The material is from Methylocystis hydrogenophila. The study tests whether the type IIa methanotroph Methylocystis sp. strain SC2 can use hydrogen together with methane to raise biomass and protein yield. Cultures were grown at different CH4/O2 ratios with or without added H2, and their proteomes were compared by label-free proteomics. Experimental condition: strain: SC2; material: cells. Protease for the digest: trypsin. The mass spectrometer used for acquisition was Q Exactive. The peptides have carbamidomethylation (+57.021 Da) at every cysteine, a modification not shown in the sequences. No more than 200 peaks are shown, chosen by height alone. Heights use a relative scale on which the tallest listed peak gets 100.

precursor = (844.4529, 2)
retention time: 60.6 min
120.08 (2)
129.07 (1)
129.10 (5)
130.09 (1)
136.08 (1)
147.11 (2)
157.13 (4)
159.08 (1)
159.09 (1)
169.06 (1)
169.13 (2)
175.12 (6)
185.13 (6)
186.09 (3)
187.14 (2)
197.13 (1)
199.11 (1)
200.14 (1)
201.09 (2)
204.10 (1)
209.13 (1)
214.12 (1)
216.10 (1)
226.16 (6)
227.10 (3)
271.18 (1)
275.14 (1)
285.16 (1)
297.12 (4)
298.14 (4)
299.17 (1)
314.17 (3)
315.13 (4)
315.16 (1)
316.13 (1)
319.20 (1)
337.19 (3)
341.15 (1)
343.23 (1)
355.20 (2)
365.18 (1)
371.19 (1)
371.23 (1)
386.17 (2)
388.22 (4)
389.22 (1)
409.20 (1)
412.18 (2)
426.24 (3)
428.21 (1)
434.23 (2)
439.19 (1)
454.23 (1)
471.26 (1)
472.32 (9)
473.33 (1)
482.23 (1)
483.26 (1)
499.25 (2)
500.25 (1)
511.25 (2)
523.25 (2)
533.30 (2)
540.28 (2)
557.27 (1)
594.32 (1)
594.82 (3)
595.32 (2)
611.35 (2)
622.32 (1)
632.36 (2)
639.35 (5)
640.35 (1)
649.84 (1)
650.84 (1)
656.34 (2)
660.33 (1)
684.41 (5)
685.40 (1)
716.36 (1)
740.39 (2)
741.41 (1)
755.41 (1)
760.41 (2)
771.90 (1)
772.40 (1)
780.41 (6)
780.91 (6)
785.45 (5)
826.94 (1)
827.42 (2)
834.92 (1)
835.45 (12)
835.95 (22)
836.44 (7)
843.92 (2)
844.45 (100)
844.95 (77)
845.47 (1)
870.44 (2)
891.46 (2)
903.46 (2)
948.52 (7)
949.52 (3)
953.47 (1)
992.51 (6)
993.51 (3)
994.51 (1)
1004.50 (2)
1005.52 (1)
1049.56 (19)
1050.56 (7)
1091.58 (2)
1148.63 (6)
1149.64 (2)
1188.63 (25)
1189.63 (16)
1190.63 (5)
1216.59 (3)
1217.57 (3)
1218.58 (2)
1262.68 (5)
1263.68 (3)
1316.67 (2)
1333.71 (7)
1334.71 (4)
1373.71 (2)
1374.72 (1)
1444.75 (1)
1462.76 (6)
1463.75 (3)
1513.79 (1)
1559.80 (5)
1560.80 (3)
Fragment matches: y1 at 175.12 | y4 at 472.32 | y6 at 684.41 | y7 at 785.45 | y8 at 948.52 | y9 at 1049.56 | y10 at 1148.63 | y11 at 1262.68 | y12 at 1333.71 | y13 at 1462.76 | y14 at 1559.80 | y14^2 at 780.41 | b2 at 226.16 | b3 at 355.20 | b4 at 426.24 | b5 at 540.28 | b6 at 639.35 | b7 at 740.39 | b8 at 903.46 | b9 at 1004.50 | b11 at 1216.59 | b14 at 1513.79 | y2-NH3 at 271.18 | y13-H2O at 1444.75 | b2-NH3 at 209.13 | b3-H2O at 337.19 | b5-NH3 at 523.25 | b6-NH3 at 622.32 | a6 at 611.35 | prec-H2O^2 at 835.45 | prec-NH3^2 at 835.95 | prec^2 at 844.45 | internal AL-CO at 157.13 | internal AL at 185.13 | internal AN at 186.09 | internal TP at 199.11 | internal EA at 201.09 | internal NV at 214.12 | internal PE at 227.10 | internal ANV at 285.16 | internal EAN-H2O at 297.12 | internal PEA at 298.14 | internal EAN at 315.13 | internal NVT at 315.16 | internal PEAN at 412.18 | internal PEANV at 511.25 | Imm-Y at 136.08 | y4 13C at 473.33 | b6 13C at 640.35 | y14^2 13C at 780.91 | prec-NH3^2 13C at 836.44 | prec^2 13C at 844.95 | y8 13C at 949.52 | y9 13C at 1050.56 | y10 13C at 1149.64 | y12 13C at 1334.71 | y14 13C at 1560.80
Leading candidate: KPEANVTYTPDALLR (firm)
Molecular formula: C75H122N20O24
Error: -1.7 ppm
Matched intensity: 74%
Bonds covered: 11 of 14
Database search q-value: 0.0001
Precursor neutral mass: 1686.891 Da
Order taken from the database: P10-D11, A12-L14